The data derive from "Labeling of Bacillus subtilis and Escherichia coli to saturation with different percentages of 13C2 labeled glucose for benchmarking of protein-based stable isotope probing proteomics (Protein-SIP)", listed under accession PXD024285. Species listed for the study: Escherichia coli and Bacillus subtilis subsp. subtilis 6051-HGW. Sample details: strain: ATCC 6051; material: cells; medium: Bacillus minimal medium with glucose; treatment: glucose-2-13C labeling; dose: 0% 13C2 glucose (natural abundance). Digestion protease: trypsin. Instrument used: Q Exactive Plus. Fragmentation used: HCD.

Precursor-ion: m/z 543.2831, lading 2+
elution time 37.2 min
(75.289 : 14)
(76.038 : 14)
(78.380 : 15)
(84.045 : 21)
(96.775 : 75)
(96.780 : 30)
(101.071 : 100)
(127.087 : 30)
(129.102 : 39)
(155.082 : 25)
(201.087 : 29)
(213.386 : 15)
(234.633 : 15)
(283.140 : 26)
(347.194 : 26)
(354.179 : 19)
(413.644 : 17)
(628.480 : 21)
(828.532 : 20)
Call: GPQAANVTKEA
ID confidence: 90%
Modified residues: none | Molecular formula: C45H76N14O17 | Monoisotopic mass: 1084.5513 Da | Explained intensity: 50% | Cleavages seen: 4 of 10 | From protein: Cold shock protein CspB (cspB, P32081) | Residues: 57-67 | Observed mass: 1084.552 Da
Explained peaks: 84.045 is E-H2O immonium; 101.071 is Q immonium; 127.087 is a(2); 155.082 is b(2); 201.087 is y(2)-H2O; 283.140 is b(3); 347.194 is y(3); 354.179 is b(4)